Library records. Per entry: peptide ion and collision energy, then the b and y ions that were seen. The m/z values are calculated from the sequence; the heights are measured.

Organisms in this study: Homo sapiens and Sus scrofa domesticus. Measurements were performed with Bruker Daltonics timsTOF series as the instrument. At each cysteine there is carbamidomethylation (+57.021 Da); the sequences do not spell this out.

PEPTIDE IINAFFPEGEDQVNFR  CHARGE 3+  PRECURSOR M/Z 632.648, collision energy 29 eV
322.187 44 y2
341.218 43 b3
389.696 100 y6++
412.255 53 b4
436.230 48 y3
535.299 93 y4
559.324 61 b5
595.775 72 y10++
663.357 41 y5
669.310 53 y11++
706.392 8 b6
778.362 38 y13++
778.384 37 y6
964.448 33 y8
1093.491 27 y9
1190.544 38 y10
1555.718 20 y13

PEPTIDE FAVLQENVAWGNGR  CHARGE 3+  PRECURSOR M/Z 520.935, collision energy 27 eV
295.146 100 y5++
318.181 58 b3
346.183 60 y3
403.205 83 y4
431.265 58 b4
589.284 96 y5
660.321 47 y6
688.366 46 b6
802.409 40 b7
901.478 48 b8
972.515 44 b9
1130.534 41 y10

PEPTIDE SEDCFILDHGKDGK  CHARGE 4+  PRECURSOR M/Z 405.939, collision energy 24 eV
204.134 100 y2
319.161 52 y3
321.172 80 y6++
332.109 35 b3
378.685 75 y7++
435.227 74 y8++
491.769 73 y9++
492.139 45 b4
504.278 47 y5
639.208 42 b5
641.337 51 y6
869.448 18 y8

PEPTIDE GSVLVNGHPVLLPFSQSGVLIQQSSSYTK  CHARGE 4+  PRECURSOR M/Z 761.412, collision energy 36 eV
248.160 69 y2
411.224 45 y3
456.282 38 b5
577.806 77 y10++
585.288 61 y5
593.851 48 b12++
672.320 38 y6
699.367 40 y13++
759.427 81 b15++
800.378 32 y7
895.483 43 b18++
928.437 43 y8
928.973 48 y17++
945.018 100 b19++
960.526 34 b10
1041.521 38 y9
1073.610 29 b11
1154.605 16 y10
1186.694 43 b12

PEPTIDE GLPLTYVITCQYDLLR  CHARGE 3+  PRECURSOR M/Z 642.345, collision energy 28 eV
381.250 48 b4
484.237 81 y7++
516.314 100 y4
534.761 10 y8++
645.361 56 b6
679.377 84 y5
744.429 46 b7
807.436 81 y6
857.513 10 b8
877.961 82 y14++
967.467 51 y7
1068.514 69 y8

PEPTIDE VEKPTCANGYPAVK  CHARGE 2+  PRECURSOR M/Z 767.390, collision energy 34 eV
414.271 100 y4
577.334 100 y5
634.356 59 y6
748.399 68 y7
786.381 76 b7
979.467 32 y9
1177.567 51 y11

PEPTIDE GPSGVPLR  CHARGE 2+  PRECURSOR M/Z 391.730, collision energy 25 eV
242.114 20 b3
299.135 18 b4
385.256 53 y3
484.324 36 y4
541.346 43 y5
628.378 100 y6
725.430 9 y7

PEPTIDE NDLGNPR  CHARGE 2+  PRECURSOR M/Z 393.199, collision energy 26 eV
272.172 31 y2
343.161 21 b3
386.215 43 y3
443.236 78 y4
556.320 100 y5
671.347 24 y6

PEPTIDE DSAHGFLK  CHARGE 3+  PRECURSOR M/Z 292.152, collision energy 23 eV
260.197 50 y2
301.176 68 y5++
308.130 33 b6++
407.265 38 y3
464.287 100 y4
601.346 52 y5